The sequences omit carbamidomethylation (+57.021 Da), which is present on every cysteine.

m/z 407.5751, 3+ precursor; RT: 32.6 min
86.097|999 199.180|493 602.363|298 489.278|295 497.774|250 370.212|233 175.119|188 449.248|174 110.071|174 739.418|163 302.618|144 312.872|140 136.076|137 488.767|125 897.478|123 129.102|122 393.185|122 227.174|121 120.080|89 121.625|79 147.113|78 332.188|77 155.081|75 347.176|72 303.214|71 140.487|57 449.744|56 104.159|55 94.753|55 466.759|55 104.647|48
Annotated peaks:
86.097: imm L/I
110.071: imm H
155.081: int PG
175.119: y(1)
199.180: a(2)
227.174: b(2)
332.188: y(9)^3
370.212: y(6)^2
393.185: int PGTH
449.248: y(8)^2
488.767: y(9)-18^2
489.278: y(4)
497.774: y(9)^2
602.363: y(5)
739.418: y(6)
897.478: y(8)
Call: ILPGTHLNLSR
P(correct): 0.99
Mods: none; Theoretical neutral mass: 1219.7037 Da; Mass error: -0.2 ppm; Matched intensity: 76%; Cleavages seen: 6 of 10; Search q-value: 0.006; From protein: Uncharacterized protein (ASPBRDRAFT_193969, A0A1L9UUE7); Measured neutral mass: 1219.703 Da; Specificity: one end was not made by the enzyme; Order not shown by the fragments: G4-T5, N8-S10

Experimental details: Sampled organism(s): Aspergillus brasiliensis CBS 101740. Proteins were digested with trypsin. Acquired on Q Exactive HF.